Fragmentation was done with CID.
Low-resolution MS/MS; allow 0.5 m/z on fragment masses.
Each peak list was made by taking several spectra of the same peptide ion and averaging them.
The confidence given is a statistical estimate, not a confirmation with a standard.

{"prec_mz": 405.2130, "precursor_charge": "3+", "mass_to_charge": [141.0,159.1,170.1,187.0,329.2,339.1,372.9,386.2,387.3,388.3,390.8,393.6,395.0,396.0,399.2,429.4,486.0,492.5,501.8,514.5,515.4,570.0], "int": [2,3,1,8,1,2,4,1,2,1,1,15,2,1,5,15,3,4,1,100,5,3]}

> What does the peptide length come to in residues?
The peptide has 11 residues.

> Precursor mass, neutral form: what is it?
The value is 1212.617 Da, the product of (m/z − 1.00728) and 3.

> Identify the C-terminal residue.
That is lysine (K).

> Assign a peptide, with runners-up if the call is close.
GEGLILEHSMK
Confidence in the match: 0.99
Other possibilities: -

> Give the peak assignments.
mz,ion
514.5,y9(2+)
429.4,y7(2+)
187.0,b2
372.9,y6(2+)
570.0,y10-18(2+)
159.1,a2
486.0,y8(2+)